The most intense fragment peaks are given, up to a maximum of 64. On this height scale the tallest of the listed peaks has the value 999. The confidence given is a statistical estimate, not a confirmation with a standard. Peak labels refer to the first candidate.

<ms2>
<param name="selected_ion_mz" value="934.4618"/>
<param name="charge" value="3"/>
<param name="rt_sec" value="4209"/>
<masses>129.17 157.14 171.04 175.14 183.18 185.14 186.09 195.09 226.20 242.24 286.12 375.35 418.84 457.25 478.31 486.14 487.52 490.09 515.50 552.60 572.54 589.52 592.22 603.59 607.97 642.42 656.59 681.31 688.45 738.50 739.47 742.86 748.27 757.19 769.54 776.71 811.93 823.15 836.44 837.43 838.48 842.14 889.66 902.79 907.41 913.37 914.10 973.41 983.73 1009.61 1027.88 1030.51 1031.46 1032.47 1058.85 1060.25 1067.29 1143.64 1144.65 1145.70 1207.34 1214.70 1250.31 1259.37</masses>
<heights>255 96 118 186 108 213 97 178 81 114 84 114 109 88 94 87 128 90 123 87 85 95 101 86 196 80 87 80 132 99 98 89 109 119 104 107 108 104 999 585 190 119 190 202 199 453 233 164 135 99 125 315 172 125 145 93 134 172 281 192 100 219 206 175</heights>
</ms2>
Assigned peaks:
175.14: y1
592.22: y6
836.44: y8
418.84: y8^2
973.41: y9
1030.51: y10
1143.64: y11
572.54: y11^2
1214.70: y12
607.97: y12^2
757.19: y16^2
642.42: y20^3
1027.88: y21^2
1207.34: y24^2
185.14: b2
242.24: b3
748.27: b7
983.73: b20^2
1250.31: b25^2
157.14: a2 or y1-H2O
837.43: y8 M+1
1031.46: y10 M+1
Sequences that fit:
1. ALGM[+15.9949]DEDKLNVSGGAIALGHPFGMTGAR | near certain
Mods: oxidation on M4 | Chemical formula: C119H193N35O39S2 | Monoisotopic mass: 2800.3636 Da | Precursor error: -0.0 ppm | Explained intensity: 44% | Bonds covered: 14 of 27 | Organism: Mycolicibacterium smegmatis | Neutral mass: 2800.364 Da | Order not shown by the fragments: A1-L2, D5-D7, L9-S12, G13-I16, P21-F22, G23-T25, G26-A27

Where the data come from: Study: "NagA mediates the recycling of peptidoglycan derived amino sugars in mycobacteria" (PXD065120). Biological source: Mycolicibacterium smegmatis. Conditions of this sample: material: whole cells; medium: Middlebrook 7H9; time: mid-exponential phase (OD600 0.8); genotype: wild type. The protease used was trypsin. Data acquired on Orbitrap Fusion. Low-resolution MS/MS; allow 0.5 m/z on fragment masses.